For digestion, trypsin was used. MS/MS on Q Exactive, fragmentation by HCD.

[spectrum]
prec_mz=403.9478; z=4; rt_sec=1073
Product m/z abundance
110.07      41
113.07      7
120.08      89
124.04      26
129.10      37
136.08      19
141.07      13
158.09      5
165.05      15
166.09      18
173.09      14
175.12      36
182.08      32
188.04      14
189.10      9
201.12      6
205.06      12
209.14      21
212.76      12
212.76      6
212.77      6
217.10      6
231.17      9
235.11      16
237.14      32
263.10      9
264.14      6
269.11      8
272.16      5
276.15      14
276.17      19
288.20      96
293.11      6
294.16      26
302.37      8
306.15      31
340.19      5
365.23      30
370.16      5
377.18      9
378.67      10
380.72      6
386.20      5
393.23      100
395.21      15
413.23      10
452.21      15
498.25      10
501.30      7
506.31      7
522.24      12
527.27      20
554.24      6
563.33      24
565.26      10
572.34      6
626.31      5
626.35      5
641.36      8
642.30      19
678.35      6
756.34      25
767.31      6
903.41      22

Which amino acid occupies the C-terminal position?
Residue: arginine (R).

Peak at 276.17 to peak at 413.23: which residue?
The distance between the peaks is 137.06, which fits the residue mass of histidine (H), 137.06.

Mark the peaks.
y1	175.12
y2	276.17
y3	413.23
y4	527.27
y4++	264.14
y5	642.30
y6	756.34
y6++	378.67
y7	903.41
y7++	452.21
y9++	554.24
b2	237.14
b3	294.16
b4	393.23
b5	506.31
b6	563.33
y1-NH3	158.09
y3-H2O	395.21
y6-NH3++	370.16
y9-CH4SO++	522.24
b3-H2O	276.15
a2	209.14
a4	365.23
int GM[Oxidation]	205.06
immonium H	110.07
immonium F	120.08

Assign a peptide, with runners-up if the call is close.
HVGVLGM[Oxidation]FNDNHTR
How sure: 99%
Other candidates: nothing close

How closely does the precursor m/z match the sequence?
Theoretical m/z 403.9467; mass error +2.8 ppm.

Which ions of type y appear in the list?
y1, y2, y3, y4, y5, y6, y7 and y9.

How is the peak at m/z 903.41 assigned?
m/z 903.41, ion y7, the last 7 residues (FNDNHTR), charge 1+.

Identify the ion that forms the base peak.
m/z 393.23 is labelled b4, which refers to the first 4 residues (HVGV), charge 1+.